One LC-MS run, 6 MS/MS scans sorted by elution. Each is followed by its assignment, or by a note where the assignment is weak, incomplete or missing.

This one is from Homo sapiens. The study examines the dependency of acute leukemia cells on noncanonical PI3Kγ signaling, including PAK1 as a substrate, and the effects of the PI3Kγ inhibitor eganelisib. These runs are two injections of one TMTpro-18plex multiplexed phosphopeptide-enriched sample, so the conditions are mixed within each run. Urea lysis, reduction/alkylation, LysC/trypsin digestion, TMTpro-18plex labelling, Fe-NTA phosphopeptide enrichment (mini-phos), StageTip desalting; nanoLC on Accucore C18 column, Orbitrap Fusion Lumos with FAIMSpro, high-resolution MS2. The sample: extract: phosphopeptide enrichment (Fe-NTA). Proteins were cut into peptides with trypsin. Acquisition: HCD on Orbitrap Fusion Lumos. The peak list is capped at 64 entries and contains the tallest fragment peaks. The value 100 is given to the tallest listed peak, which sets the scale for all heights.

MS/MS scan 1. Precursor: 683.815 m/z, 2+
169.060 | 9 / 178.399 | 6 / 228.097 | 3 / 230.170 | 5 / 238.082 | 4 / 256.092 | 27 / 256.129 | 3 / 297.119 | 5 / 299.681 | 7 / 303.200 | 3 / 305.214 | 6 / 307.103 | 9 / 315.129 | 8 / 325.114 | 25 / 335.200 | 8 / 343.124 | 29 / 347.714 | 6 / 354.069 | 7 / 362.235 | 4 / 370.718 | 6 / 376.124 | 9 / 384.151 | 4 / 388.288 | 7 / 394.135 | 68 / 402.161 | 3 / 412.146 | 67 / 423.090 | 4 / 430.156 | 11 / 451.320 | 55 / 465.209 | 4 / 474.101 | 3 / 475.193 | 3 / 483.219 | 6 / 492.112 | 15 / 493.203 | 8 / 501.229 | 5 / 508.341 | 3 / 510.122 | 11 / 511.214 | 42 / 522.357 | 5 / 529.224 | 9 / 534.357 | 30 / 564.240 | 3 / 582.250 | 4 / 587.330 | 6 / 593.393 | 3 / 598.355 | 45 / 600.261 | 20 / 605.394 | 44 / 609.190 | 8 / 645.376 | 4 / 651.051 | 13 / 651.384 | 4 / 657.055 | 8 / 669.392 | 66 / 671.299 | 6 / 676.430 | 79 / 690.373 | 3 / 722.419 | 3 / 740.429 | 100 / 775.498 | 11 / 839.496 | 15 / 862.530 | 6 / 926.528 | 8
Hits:
1. (ac)-SGS(ph)SSVAAM(ox)K(tmtpro), probability 65%
2. (ac)-S(ph)GSSSVAAM(ox)K(tmtpro), probability 30%
Labelled peaks under the best match: 740.429 y4+, 676.430 y4-CH4SO+, 669.392 y3+, 451.320 y1+, 598.355 y2+, 605.394 y3-CH4SO+, 534.357 y2-CH4SO+, 343.124 b4-H3PO4+, 256.092 b3-H3PO4+, 600.261 b7-H3PO4+, 839.496 y5+, 430.156 b5-H3PO4+, 775.498 y5-CH4SO+, 510.122 b5-H2O+, 529.224 b6-H3PO4+, 169.060 b2-H2O+, 609.190 b6-H2O+, 926.528 y6+, 354.069 b3+, 305.214 intact tag, 671.299 b8-H3PO4+, 862.530 y6-CH4SO+, 651.384 y3-H2O+, 423.090 b4-H2O+, 722.419 y4-H2O+

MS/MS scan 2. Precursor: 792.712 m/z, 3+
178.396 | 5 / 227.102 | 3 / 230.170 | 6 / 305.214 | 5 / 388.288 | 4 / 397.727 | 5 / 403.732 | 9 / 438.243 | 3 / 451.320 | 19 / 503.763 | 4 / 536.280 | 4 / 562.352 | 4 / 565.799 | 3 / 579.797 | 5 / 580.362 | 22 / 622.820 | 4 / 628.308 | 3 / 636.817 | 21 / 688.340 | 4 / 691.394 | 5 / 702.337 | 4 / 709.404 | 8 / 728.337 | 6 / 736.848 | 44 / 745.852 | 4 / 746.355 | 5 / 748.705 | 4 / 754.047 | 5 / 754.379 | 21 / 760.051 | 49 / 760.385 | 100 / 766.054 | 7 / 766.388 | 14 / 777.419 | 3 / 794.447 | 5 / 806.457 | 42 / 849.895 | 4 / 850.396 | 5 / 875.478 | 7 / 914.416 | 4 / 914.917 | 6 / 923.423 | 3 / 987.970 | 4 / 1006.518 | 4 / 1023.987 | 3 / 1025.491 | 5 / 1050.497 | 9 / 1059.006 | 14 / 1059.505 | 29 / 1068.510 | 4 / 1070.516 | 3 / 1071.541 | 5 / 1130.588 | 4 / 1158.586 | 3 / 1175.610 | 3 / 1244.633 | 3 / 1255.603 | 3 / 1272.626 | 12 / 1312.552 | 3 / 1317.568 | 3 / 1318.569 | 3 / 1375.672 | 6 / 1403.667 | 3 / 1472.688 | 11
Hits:
1. (tmtpro)-RFGEYNSNMS(ph)PEEK(tmtpro), probability 99%
Share of listed intensity explained: 71%
Bonds covered: 9 of 13
Stretches of unproven order: R1-E4, Y5-N6
Labelled peaks: 760.385 prec-H3PO4+++ iso1, 760.051 prec-H3PO4+++, 736.848 b10-H3PO4++, 806.457 y4+, 580.362 y2+, 636.817 b8++, 451.320 y1+, 1272.626 b8+, 1472.688 b10-H3PO4+, 403.732 y4++, 709.404 y3+, 875.478 y5-H3PO4+, 914.917 b13-H3PO4++ iso1, 1375.672 a9+, 850.396 b12-H3PO4++ iso1, 305.214 intact tag, 579.797 b7++, 794.447 b4+, 397.727 b4++, 691.394 y3-H2O+, 1006.518 y6-H3PO4+, 536.280 b6++, 503.763 y6-H3PO4++, 702.337 b9++, 1130.588 a7+, 914.416 b13-H3PO4++, 849.895 b12-H3PO4++, 562.352 y2-H2O+, 227.102 internal PE, 777.419 b4-NH3+, 1403.667 b9+, 628.308 b8-NH3++, 438.243 y5-H3PO4++, 1244.633 a8+, 1158.586 b7+, 1255.603 b8-NH3+

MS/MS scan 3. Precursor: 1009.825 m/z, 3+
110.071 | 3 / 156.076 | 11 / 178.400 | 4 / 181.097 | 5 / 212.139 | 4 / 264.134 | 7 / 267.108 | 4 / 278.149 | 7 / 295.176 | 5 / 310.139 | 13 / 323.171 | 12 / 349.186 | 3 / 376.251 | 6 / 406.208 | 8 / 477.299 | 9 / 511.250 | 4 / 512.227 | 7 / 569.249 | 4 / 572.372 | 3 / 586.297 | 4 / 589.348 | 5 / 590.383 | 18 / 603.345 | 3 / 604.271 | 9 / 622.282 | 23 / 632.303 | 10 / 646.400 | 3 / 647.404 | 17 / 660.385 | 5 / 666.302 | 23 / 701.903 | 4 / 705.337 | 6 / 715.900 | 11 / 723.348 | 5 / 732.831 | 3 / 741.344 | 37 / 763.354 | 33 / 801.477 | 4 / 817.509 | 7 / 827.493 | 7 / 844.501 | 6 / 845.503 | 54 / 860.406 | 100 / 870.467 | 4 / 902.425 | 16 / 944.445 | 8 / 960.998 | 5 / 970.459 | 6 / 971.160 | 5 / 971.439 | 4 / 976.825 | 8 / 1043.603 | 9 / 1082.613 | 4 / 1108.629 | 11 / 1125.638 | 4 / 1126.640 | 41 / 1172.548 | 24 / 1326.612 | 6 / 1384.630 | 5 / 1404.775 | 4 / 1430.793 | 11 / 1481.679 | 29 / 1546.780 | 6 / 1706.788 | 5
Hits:
1. (tmtpro)-ATLGPTPTT(ph)PPQPPDPSQPPPGPMQH, probability 98%
Share of listed intensity explained: 76%
Bonds covered: 17 of 25
Stretches of unproven order: P5-T6, P7-T8, P11-Q12, P14-D15, P16-Q18, P23-Q25
Labelled peaks: 860.406 y8+, 845.503 b6+, 1126.640 b9-H3PO4+, 741.344 y14++, 763.354 y7+, 1481.679 y14+, 1172.548 y11+, 622.282 internal PPDPSQ, 666.302 y6+, 590.383 b3+, 647.404 b4+, 902.425 y17++, 310.139 internal PPD, 323.171 internal PPQ, 156.076 y1+, 632.303 internal PPQPPD, 1043.603 b8+, 477.299 b2+, 817.509 a6+, 512.227 y4+, 827.493 b6-H2O+, 1326.612 y25++, 376.251 b1+, 1546.780 b12+, 1384.630 y13+, 1706.788 y16+, 569.249 y5+, 971.439 y9-NH3+, 267.108 y2-NH3+, 732.831 y14-NH3++, 572.372 b3-H2O+, 110.071 imm(H), 349.186 internal PPPG

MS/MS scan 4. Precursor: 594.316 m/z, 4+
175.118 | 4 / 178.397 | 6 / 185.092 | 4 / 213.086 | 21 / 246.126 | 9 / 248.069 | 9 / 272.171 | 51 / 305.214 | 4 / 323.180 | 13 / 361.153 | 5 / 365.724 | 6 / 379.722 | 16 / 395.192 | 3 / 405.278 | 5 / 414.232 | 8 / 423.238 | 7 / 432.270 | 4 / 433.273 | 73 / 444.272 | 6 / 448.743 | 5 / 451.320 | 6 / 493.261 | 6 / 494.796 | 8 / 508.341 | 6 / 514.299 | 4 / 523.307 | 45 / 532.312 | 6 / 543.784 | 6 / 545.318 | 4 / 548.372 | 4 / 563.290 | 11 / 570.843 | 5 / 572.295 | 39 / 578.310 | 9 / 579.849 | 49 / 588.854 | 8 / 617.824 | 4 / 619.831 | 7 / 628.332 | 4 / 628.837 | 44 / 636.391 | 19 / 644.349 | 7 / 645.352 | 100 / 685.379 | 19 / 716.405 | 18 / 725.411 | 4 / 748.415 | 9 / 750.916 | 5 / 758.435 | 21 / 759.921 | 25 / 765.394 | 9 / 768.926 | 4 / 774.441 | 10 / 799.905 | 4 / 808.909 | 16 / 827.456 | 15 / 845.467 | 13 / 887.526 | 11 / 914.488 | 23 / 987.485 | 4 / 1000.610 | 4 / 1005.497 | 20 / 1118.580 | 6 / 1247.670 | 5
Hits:
1. (tmtpro)-QPDISC(cam)ILGTGGK(tmtpro)S(ph)PR, probability 99%
Share of listed intensity explained: 76%
Bonds covered: 11 of 15
Stretches of unproven order: P2-D3, G11-S14
Labelled peaks: 645.352 b3+, 433.273 b1+, 272.171 y2+, 579.849 y9-H3PO4++, 523.307 y8-H3PO4++, 628.837 y9++, 572.295 y8++, 759.921 y12-H3PO4++, 213.086 internal PD, 758.435 b4+, 1005.497 b6+, 636.391 y10-H3PO4++, 685.379 y10++, 716.405 y11-H3PO4++, 808.909 y12++, 827.456 b5-H2O+, 845.467 b5+, 563.290 y8-H2O++, 765.394 y11++, 248.069 internal SC(cam), 494.796 y7-H3PO4++, 619.831 y9-H2O++, 1118.580 b7+, 543.784 y7++, 493.261 y6++, 444.272 y6-H3PO4++, 361.153 internal ISC(cam), 405.278 a1+, 799.905 y12-H2O++, 987.485 b6-H2O+, 305.214 intact tag, 185.092 internal PD-CO, 175.118 y1+

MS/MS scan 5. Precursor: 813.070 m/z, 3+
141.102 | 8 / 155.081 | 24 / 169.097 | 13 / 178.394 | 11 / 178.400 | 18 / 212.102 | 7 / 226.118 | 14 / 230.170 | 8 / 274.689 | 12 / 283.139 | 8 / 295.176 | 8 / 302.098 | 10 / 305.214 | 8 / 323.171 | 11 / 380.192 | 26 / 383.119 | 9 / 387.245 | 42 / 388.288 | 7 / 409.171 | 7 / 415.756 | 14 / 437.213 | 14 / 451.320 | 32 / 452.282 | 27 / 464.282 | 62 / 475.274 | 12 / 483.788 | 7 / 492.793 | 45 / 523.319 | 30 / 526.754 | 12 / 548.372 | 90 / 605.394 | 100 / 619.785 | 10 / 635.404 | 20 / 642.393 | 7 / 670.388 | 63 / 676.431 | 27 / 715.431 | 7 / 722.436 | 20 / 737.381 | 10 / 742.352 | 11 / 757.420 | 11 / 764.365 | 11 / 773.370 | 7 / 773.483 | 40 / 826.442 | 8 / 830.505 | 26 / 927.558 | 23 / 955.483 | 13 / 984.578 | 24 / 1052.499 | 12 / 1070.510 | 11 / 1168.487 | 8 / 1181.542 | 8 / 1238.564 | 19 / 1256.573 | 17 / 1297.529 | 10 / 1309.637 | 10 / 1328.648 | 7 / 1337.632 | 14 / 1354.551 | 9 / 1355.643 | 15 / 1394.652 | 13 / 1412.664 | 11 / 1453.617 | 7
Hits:
1. (tmtpro)-FAFSS(ph)EDEGVGPGPAGPK(tmtpro), probability 95%
Share of listed intensity explained: 76%
Bonds covered: 15 of 17
Stretches of unproven order: S5-D7
Labelled peaks: 605.394 y3+, 548.372 y2+, 670.388 b3+, 464.282 y7++, 492.793 y8++, 387.245 y5++, 773.483 y5+, 451.320 y1+, 523.319 b2+, 676.431 y4+, 452.282 b1+, 380.192 internal PGPAG, 830.505 y6+, 984.578 y8+, 155.081 internal GP, 927.558 y7+, 1256.573 b9-H3PO4+, 1355.643 b10-H3PO4+, 226.118 internal GPA, 415.756 y6++, 169.097 internal PA, 955.483 b6-H3PO4+, 274.689 y2++, 757.420 b4+, 1070.510 b7-H3PO4+, 1412.664 b11-H3PO4+, 323.171 internal PGPA, 302.098 internal DEG, 1297.529 b8+, 1354.551 b9+, 141.102 internal PA-CO, 826.442 b5-H3PO4+, 283.139 internal GPAG, 305.214 intact tag, 1168.487 b7+, 212.102 internal GPG, 1453.617 b10+, 642.393 a3+

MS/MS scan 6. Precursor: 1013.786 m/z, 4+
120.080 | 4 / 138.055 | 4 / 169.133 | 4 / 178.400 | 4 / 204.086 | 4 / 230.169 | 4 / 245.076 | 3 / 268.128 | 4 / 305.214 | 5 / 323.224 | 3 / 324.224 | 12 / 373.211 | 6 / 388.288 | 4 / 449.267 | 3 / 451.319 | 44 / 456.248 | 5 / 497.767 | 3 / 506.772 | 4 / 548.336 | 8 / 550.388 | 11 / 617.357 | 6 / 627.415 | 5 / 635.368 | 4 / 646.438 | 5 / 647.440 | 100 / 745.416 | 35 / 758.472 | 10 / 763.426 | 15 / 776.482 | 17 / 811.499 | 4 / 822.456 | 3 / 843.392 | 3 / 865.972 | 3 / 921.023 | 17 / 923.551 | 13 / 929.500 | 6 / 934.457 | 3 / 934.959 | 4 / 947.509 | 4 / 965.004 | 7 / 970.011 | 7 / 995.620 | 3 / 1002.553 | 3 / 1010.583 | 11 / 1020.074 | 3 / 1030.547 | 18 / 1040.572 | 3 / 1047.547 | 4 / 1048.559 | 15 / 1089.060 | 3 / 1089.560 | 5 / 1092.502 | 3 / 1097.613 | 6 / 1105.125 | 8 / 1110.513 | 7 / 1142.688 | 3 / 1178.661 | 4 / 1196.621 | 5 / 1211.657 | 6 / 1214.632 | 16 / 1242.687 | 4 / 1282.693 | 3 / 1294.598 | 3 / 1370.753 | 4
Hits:
1. (tmtpro)-GSVSQPSTPS(ph)PPK(tmtpro)PTGIFQTSANSSFEPVK(tmtpro), probability 85%
2. (tmtpro)-GSVSQPST(ph)PSPPK(tmtpro)PTGIFQTSANSSFEPVK(tmtpro), probability 10%
Share of listed intensity explained: 79%
Bonds covered: 17 of 29
Stretches of unproven order: G1-S2, P6-S7, P9-S10, P11-K13, P14-S21
Labelled peaks under the best match: 647.440 y3+, 451.319 y1+, 745.416 b5-H2O+, 1030.547 b8-H2O+, 776.482 y4+, 921.023 b13-H3PO4++, 1214.632 b10-H3PO4+, 763.426 b5+, 1048.559 b8+, 923.551 y5+, 324.224 y3++, 1010.583 y6+, 550.388 y2+, 758.472 y4-H2O+, 548.336 b3+, 1105.125 b17-H3PO4++, 970.011 b13++, 617.357 b4-H2O+, 1097.613 y7+, 1211.657 y8+, 929.500 b7-H2O+, 627.415 internal PPK(tmtpro), 305.214 intact tag, 1089.560 b16-NH3++ iso1, 1242.687 b19-H3PO4++, 1370.753 y20++, 635.368 b4+, 120.080 imm(F), 1178.661 b18-H3PO4++, 947.509 b7+, 449.267 b2+, 1089.060 b16-NH3++, 1294.598 b10-H2O+, 1020.074 b15-H3PO4++, 1282.693 y9+